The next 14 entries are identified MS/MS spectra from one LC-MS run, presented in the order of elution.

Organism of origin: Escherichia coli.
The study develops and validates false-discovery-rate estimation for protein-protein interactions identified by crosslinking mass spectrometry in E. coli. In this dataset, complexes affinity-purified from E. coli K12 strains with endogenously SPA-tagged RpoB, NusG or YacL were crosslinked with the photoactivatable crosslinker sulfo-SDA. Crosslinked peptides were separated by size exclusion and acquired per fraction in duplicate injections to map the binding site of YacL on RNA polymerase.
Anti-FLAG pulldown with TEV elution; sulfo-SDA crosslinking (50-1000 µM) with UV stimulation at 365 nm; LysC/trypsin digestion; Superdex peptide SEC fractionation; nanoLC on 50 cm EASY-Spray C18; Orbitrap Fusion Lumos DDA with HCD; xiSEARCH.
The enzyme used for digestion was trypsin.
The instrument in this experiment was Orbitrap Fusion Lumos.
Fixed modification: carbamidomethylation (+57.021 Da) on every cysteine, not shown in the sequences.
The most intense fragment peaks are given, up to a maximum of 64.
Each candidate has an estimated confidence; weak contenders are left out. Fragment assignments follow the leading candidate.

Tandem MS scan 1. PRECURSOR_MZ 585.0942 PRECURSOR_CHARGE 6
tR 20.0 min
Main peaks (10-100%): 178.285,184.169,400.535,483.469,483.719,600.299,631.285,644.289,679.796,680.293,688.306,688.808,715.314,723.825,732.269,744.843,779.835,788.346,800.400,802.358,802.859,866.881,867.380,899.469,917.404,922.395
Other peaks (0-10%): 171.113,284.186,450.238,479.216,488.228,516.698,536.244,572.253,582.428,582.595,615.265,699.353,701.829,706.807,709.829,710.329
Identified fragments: 699.353 y6, 800.400 y7 +T, 899.469 y8 +V, 450.238 y8^2, 600.299 y10^2 +YH, 400.535 y10^3, 744.843 y13^2 +SSD, 802.358 y14^2 +D, 866.881 y15^2 +E, 917.404 y16^2 +T, 644.289 y17^3 +P, 488.228 b4, 631.285 b10^2, 688.306 b11^2 +N, 723.825 b12^2 +A, 788.346 b13^2 +E, 679.796 b11-NH3^2, 715.314 b12-NH3^2, 779.835 b13-NH3^2, 680.293 b11-NH3^2 M+1, 688.808 b11^2 M+1, 802.859 y14^2 M+1, 867.380 y15^2 M+1
Rank 1: RMAEENKWTDNAEPTEDSSDYHVTTSQHAR
ID confidence: 90%
Precursor mass error: -0.6 ppm | Explained intensity: 58% | Backbone bonds with an ion: 13 of 29 | From protein: Translation initiation factor IF-2 (infB, P0A706) | Observed mass: 3504.522 Da

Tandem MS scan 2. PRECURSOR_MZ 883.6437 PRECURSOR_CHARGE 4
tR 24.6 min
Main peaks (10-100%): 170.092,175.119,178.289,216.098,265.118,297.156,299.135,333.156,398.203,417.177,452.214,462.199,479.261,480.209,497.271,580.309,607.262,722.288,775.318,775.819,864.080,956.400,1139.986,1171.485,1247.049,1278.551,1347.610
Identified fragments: 175.119 y1 +R, 607.262 y5, 722.288 y6 +D, 956.400 y8 +PH, 775.318 y13^2, 1171.485 y20^2, 1278.551 y22^2 +TL, 216.098 b3 +GGT, 480.209 b5 +YT, 462.199 b5-H2O, 452.214 a5, 265.118 internal TY, 297.156 internal PAQ, 398.203 internal TPAQ, 497.271 internal PAQTV, 775.819 y13^2 M+1
Rank 1: GGTYTPAQTVTLGDETYQVM(ox)SACKPHDCGSQR
ID confidence: 90%
Precursor mass error: -1.2 ppm | Explained intensity: 61% | Backbone bonds with an ion: 9 of 31 | Observed mass: 3530.546 Da

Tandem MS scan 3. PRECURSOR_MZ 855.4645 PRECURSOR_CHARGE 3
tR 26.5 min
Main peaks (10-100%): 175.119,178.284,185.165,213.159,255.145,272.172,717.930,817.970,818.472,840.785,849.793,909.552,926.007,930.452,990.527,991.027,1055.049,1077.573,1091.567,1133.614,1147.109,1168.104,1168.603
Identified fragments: 175.119 y1 +R, 272.172 y2 +P, 909.552 y8, 717.930 y13^2, 817.970 y15^2 +AE, 926.007 y17^2 +SE, 1055.049 y19^2 +EE, 213.159 b2 +VL, 930.452 b8, 1147.109 b21^2, 255.145 y2-NH3, 1168.104 y21-NH3^2, 185.165 a2, 849.793 prec-NH3^3, 818.472 y15^2 M+1, 1168.603 y21-NH3^2 M+1
Rank 1: VLSREESEAEQAVARPQVTVIPR
ID confidence: 90%
Precursor mass error: -0.1 ppm | Explained intensity: 65% | Backbone bonds with an ion: 8 of 22 | From protein: Poly(A) polymerase I (pcnB, P0ABF3) | Observed mass: 2563.372 Da

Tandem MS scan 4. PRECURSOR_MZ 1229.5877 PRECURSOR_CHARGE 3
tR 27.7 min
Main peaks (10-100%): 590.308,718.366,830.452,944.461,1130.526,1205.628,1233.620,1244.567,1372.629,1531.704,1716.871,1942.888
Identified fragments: 590.308 y5, 718.366 y6 +Q, 944.461 y8 +PE, 1130.526 y10 +GE, 1244.567 y11 +N, 1372.629 y12 +Q, 1942.888 y18, 830.452 b8, 1233.620 b13, 1205.628 a13
Rank 1: RAGYPVSVSSGATPAASNAPSVESAQNGEPEQGNMLR
ID confidence: 90%
Precursor mass error: +0.6 ppm | Explained intensity: 89% | Backbone bonds with an ion: 9 of 36 | From protein: Probable L,D-transpeptidase YnhG (ynhG, P76193) | Observed mass: 3685.741 Da

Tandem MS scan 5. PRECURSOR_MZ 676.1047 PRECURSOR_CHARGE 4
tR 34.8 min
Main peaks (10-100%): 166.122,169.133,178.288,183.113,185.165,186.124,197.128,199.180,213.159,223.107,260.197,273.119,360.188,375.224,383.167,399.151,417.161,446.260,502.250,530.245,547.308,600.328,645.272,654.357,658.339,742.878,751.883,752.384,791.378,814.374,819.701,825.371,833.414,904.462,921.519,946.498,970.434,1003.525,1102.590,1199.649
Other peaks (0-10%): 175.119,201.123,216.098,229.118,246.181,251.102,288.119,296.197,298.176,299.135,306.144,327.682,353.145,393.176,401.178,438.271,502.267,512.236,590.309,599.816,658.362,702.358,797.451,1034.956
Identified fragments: 260.197 y2 +IK, 375.224 y3 +D, 446.260 y4 +A, 547.308 y5 +T, 791.378 y7 +DE, 904.462 y8 +I, 1199.649 y11 +PVV, 600.328 y11^2, 306.144 b3 +AAY, 393.176 b4 +S, 833.414 b9, 946.498 b10 +I, 1003.525 b11 +G, 502.267 b11^2, 1102.590 b12 +V, 751.883 b17^2, 658.339 y6-H2O, 742.878 b17-H2O^2, 169.133 internal PV-CO, 185.165 internal VI-CO, 186.124 internal GK, 197.128 internal PV, 201.123 internal ID-CO, 213.159 internal VI, 216.098 internal NT, 223.107 internal YS-CO, 229.118 internal ID, 251.102 internal YS, 273.119 internal GNT, 288.119 internal TAD, 296.197 internal PVV, 298.176 internal TPV, 360.188 internal SSGK, 417.161 internal DETA, 438.271 internal PAIGV, 752.384 b17^2 M+1
Rank 1: AAYSSGKPAIGVGAGNTPVVIDETADIK
ID confidence: 90%
Precursor mass error: -2.7 ppm | Explained intensity: 71% | Backbone bonds with an ion: 13 of 27 | From protein: Bifunctional aldehyde-alcohol dehydrogenase AdhE (adhE, P0A9Q8) | Observed mass: 2700.390 Da

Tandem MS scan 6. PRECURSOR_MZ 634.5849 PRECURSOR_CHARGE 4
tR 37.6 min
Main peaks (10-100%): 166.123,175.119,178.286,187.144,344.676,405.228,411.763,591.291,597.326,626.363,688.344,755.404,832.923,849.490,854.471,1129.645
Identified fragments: 175.119 y1 +R, 597.326 y10^2, 626.363 b5, 755.404 b6 +E, 854.471 b7 +V, 1129.645 y10-CH4SO, 832.923 y14-NH3^2
Rank 1: RQLLDEVQSICPPHVTIM(ox)QVR
ID confidence: 90%
Precursor mass error: +0.3 ppm | Explained intensity: 35% | Backbone bonds with an ion: 5 of 20 | From protein: UTP--glucose-1-phosphate uridylyltransferase (galU, P0AEP5) | Observed mass: 2534.310 Da

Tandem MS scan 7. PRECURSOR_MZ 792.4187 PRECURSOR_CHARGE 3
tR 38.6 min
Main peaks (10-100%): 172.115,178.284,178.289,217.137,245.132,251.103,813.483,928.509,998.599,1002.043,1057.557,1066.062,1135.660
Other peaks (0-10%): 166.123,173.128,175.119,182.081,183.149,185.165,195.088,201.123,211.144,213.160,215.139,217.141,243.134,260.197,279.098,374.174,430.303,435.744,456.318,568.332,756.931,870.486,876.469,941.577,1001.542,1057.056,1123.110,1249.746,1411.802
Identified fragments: 260.197 y2 +LK, 430.303 y4 +GL, 813.483 y8, 941.577 y9 +K, 998.599 y10 +G, 1135.660 y11 +H, 568.332 y11^2, 1411.802 y13 +YL, 756.931 y14^2 +T, 870.486 y16^2 +NL, 1001.542 y18^2 +FD, 1066.062 y19^2 +E, 245.132 b2 +MI, 374.174 b3 +E, 1057.056 y19-H2O^2, 1057.557 y19-NH3^2, 217.137 a2, 195.088 internal HG, 215.139 internal LT, 243.134 internal IE, 1002.043 y18^2 M+1
Rank 1: MIEFDNLTYLHGKPQGTGLLK
ID confidence: 99%
Precursor mass error: -0.5 ppm | Explained intensity: 63% | Backbone bonds with an ion: 11 of 20 | From protein: tRNA pseudouridine synthase D (truD, Q8X7Y6) | Observed mass: 2374.234 Da

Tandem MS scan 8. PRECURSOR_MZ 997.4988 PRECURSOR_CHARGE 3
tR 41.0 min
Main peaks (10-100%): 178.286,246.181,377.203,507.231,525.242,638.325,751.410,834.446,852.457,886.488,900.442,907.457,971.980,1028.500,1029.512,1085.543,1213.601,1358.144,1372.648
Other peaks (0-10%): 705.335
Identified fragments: 377.203 y3 +TEK, 886.488 y8, 525.242 b5, 638.325 b6 +I, 751.410 b7 +I, 852.457 b8 +T, 907.457 b18^2, 507.231 b5-H2O, 834.446 b8-H2O
Rank 1: NSHSVIITPGYGM(ox)AVAQAQYPVAEITEK
ID confidence: 90%
Precursor mass error: -3.7 ppm | Explained intensity: 40% | Backbone bonds with an ion: 7 of 27 | From protein: NAD(P) transhydrogenase subunit beta (pntB, P0AB69) | Observed mass: 2989.475 Da

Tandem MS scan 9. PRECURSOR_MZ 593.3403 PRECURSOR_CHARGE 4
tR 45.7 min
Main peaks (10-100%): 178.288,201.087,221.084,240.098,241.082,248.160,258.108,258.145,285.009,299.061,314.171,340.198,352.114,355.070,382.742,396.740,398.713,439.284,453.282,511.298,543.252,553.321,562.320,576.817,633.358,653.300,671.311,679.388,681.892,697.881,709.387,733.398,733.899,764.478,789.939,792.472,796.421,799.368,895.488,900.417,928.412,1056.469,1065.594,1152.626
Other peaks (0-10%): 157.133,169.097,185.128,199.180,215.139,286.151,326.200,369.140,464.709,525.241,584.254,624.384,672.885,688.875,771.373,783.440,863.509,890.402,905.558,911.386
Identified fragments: 248.160 y2 +TK, 562.320 y5 +GKE, 709.387 y6 +F, 796.421 y7 +S, 398.713 y7^2, 895.488 y8 +V, 1065.594 y10 +GI, 1152.626 y11 +S, 576.817 y11^2, 633.358 y12^2 +I, 697.881 y13^2 +E, 733.398 y14^2 +A, 789.939 y15^2 +L, 511.298 b4, 679.388 b6 +PA, 340.198 b6^2, 792.472 b7 +I, 396.740 b7^2, 905.558 b8 +L, 453.282 b8^2, 326.200 b9^3 +A, 553.321 b10^2 +E, 681.892 b13^2 +ISG, 688.875 y13-H2O^2, 672.885 b13-H2O^2, 764.478 a7, 157.133 internal AI-CO, 169.097 internal PA, 185.128 internal AI, 201.087 internal AE, 258.145 internal KE, 314.171 internal LAE, 733.899 y14^2 M+1
Rank 1: RPKEPAILAEISGIVSFGKETK
ID confidence: 99%
Precursor mass error: +0.1 ppm | Explained intensity: 52% | Backbone bonds with an ion: 14 of 21 | From protein: DNA-directed RNA polymerase subunit beta' (rpoC, P0A8T8) | Observed mass: 2369.332 Da

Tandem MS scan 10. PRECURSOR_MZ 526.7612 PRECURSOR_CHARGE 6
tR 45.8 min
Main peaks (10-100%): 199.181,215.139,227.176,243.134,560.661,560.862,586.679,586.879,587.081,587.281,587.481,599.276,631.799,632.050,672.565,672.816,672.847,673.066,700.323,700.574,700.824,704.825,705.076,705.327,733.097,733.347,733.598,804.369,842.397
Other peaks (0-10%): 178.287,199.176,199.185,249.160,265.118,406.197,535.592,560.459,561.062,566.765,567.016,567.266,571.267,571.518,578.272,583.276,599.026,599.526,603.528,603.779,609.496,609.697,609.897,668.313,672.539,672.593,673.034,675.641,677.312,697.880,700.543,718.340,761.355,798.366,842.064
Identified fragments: 677.312 y10^2, 578.272 y13^3 +EHL, 675.641 y15^3 +YE, 718.340 y16^3 +K, 761.355 y17^3 +E, 804.369 y18^3 +E, 842.064 y19^3 +L, 227.176 b2 +LL, 668.313 y10-H2O^2, 199.181 a2, 842.397 y19^3 M+1
Rank 1: LLLEYLEEKYEEHLYERDEGDKWR
ID confidence: 90%
Precursor mass error: -0.4 ppm | Explained intensity: 12% | Backbone bonds with an ion: 8 of 23 | From protein: Glutathione S-transferase class-mu 26 kDa isozyme (P08515) | Observed mass: 3154.524 Da

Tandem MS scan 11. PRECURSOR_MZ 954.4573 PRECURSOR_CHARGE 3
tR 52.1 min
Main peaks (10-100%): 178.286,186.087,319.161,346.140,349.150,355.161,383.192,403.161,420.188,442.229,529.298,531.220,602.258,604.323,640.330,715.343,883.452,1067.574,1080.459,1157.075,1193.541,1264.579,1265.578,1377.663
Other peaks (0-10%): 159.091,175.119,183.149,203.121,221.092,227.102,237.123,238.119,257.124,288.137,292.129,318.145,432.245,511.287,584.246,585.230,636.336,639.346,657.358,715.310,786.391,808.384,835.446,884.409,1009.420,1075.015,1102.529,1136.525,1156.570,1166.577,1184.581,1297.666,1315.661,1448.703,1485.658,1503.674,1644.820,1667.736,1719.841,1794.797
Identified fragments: 319.161 y3 +GDK, 432.245 y4 +L, 529.298 y5 +P, 657.358 y6 +Q, 883.452 y8 +PE, 442.229 y8^2, 1067.574 y10 +IA, 1644.820 y15, 346.140 b3 +(pyro)-QAY, 403.161 b4 +G, 531.220 b5 +Q, 602.258 b6 +A, 715.343 b7 +L, 1503.674 b14, 1794.797 b16 +YQ, 511.287 y5-H2O, 639.346 y6-H2O, 640.330 y6-NH3, 1157.075 y21-H2O^2, 584.246 b6-H2O, 585.230 b6-NH3, 1485.658 b14-H2O, 318.145 a3, 186.087 internal GQ, 221.092 internal YG, 227.102 internal PE, 257.124 internal GQA, 292.129 internal YQ, 349.150 internal YGQ, 355.161 internal PEQ, 383.192 internal PLGD, 420.188 internal AYGQ
Rank 1: (pyro)-QAYGQALAMYHGQTYQIAPEQPLGDK
ID confidence: 99%
Precursor mass error: +0.4 ppm | Explained intensity: 68% | Backbone bonds with an ion: 13 of 25 | From protein: Intermembrane phospholipid transport system binding protein MlaC (mlaC, P0ADV7) | Observed mass: 2860.350 Da

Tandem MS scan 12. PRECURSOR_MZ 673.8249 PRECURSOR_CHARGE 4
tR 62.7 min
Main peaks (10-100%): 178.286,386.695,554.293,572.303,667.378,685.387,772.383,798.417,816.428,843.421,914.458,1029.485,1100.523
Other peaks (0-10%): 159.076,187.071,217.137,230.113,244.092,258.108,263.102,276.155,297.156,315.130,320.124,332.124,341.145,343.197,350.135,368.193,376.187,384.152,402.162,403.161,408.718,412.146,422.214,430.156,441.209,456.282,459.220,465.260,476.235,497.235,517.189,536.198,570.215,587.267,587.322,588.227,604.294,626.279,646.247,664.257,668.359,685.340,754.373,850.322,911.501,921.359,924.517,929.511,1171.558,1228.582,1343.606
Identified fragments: 276.155 y2 +EK, 476.235 y4 +AE, 604.294 y5 +Q, 772.383 y7 +PA, 386.695 y7^2, 843.421 y8 +A, 422.214 y8^2, 914.458 y9 +A, 1029.485 y10 +D, 1100.523 y11 +A, 1171.558 y12 +A, 1228.582 y13 +G, 1343.606 y14 +D, 230.113 b2 +TQ, 459.220 b5 +TGA, 572.303 b6 +L, 685.387 b7 +I, 816.428 b8 +M, 929.511 b9 +I, 587.267 y5-NH3, 754.373 y7-H2O, 441.209 b5-H2O, 554.293 b6-H2O, 667.378 b7-H2O, 668.359 b7-NH3, 798.417 b8-H2O, 911.501 b9-H2O, 159.076 internal TG, 187.071 internal AD, 244.092 internal ADG, 258.108 internal AAD, 263.102 internal FD, 297.156 internal PAQ, 315.130 internal ADGA, 332.124 internal FDS-H2O, 343.197 internal TGAL, 350.135 internal FDS, 368.193 internal APAQ, 376.187 internal IFD, 497.235 internal PAQAE, 626.279 internal PAQAEE
Rank 1: TQTGALIMIFDSADGAADAAPAQAEEK
ID confidence: 99%
Precursor mass error: +0.3 ppm | Explained intensity: 83% | Backbone bonds with an ion: 17 of 26 | From protein: Dihydrolipoyllysine-residue acetyltransferase component of pyruvate dehydrogenase complex (aceF, P06959) | Observed mass: 2691.270 Da

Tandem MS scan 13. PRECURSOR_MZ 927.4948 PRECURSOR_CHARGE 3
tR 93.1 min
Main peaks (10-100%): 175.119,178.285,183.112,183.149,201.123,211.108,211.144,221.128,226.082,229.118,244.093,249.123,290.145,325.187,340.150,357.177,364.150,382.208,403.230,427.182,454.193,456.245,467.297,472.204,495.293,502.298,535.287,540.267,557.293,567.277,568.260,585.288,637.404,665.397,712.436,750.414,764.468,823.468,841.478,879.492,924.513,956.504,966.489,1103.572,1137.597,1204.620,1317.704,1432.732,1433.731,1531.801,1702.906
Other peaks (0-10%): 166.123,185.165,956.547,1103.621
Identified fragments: 175.119 y1 +R, 290.145 y2 +D, 403.230 y3 +L, 502.298 y4 +V, 712.436 y6 +PL, 841.478 y7 +E, 956.504 y8 +D, 1103.572 y9 +F, 1204.620 y10 +T, 1317.704 y11 +L, 1432.732 y12 +D, 1531.801 y13 +V, 229.118 b2 +EV, 472.204 b4 +EN, 585.288 b5 +L, 966.489 b9, 823.468 y7-H2O, 211.108 b2-H2O, 340.150 b3-H2O, 454.193 b4-H2O, 567.277 b5-H2O, 568.260 b5-NH3, 201.123 a2, 557.293 a5, 183.149 internal LP-CO, 211.144 internal LP, 221.128 internal TF-CO, 226.082 internal EN-H2O, 244.093 internal EN, 249.123 internal TF, 325.187 internal NLP, 357.177 internal ENL, 364.150 internal TFD, 382.208 internal PLNG, 456.245 internal VENL, 495.293 internal PLNGI, 1433.731 y12 M+1
Rank 1: EVENLPLNGIGLVDLTFDEPLVLDR
ID confidence: 99%
Precursor mass error: -0.6 ppm | Explained intensity: 78% | Backbone bonds with an ion: 16 of 24 | From protein: Sulfate adenylyltransferase subunit 1 (cysN, Q8X7X7) | Observed mass: 2779.463 Da

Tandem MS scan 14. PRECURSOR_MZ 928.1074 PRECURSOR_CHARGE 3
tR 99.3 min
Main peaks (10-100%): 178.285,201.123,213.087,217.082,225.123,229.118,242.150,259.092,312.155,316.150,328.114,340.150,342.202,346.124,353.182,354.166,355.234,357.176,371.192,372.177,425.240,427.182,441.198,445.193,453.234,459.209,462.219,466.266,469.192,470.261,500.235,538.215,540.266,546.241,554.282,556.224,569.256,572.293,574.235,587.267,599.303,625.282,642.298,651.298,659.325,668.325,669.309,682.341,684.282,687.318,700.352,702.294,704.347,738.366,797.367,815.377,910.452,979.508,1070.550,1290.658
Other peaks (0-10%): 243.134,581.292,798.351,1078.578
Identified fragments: 462.219 y4, 625.282 y5 +Y, 738.366 y6 +L, 979.508 y9 +GAL, 1078.578 y10 +V, 1290.658 y12 +PD, 217.082 b2 +DT, 445.193 b4 +LD, 453.234 y8-NH3^2, 312.155 b3-H2O, 427.182 b4-H2O
Rank 1: DTLDALQNMFDVEPDVGALLYGEEK
ID confidence: 90%
Precursor mass error: -1.8 ppm | Explained intensity: 15% | Backbone bonds with an ion: 8 of 24 | From protein: Hydrogenase maturation factor HypC (hypC, P0AAM5) | Observed mass: 2781.300 Da